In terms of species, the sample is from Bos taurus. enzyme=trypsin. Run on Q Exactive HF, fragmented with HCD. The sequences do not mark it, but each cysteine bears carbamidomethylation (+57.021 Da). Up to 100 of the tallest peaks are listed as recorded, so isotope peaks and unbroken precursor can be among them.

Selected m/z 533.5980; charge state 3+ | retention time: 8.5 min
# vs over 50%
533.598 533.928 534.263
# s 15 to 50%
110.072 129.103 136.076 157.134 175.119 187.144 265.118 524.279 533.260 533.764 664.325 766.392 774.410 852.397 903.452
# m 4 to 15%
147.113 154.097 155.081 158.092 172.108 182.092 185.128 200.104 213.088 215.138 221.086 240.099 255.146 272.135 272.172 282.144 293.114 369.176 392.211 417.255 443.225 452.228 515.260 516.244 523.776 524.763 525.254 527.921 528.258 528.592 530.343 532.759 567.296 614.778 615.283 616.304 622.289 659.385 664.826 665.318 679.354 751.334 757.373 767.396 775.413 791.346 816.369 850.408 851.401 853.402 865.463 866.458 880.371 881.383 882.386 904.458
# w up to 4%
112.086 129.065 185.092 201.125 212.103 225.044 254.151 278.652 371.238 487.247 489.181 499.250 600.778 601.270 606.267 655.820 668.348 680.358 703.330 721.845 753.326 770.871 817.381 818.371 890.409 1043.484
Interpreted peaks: 533.598: prec+++, 533.928: prec+++ isotope, 534.263: prec+++ 2nd isotope, 175.119: y1, 528.258: prec-NH3+++ isotope, 614.778: b10++, 527.921: prec-NH3+++, 272.135: b2, 255.146: y2-NH3, 443.225: y11+++, 615.283: b10++ isotope, 528.592: prec-NH3+++ 2nd isotope, 158.092: y1-NH3, 272.172: y2, 112.086: R-NH3 immonium, 721.845: y12++, 1043.484: y9, 371.238: y3, 606.267: b10-NH3++, 655.820: y11-NH3++, 278.652: b4++
Shortlist:
- RDQRPSCAQEVPR (99%)
Formula: C63H107N25O22S
Monoisotopic mass: 1597.7743 Da
Explained intensity: 32%
Protein's organism: Bos taurus
Measured neutral mass: 1597.772 Da
Residues whose order the peaks leave open: Q3-R4, P5-E10
Likely co-fragmented peptide: YEDEINKR (2+, m/z 533.76): 293.114: b2, 417.255: y3, 530.343: y4, 659.385: y5, 774.410: y6, 903.452: y7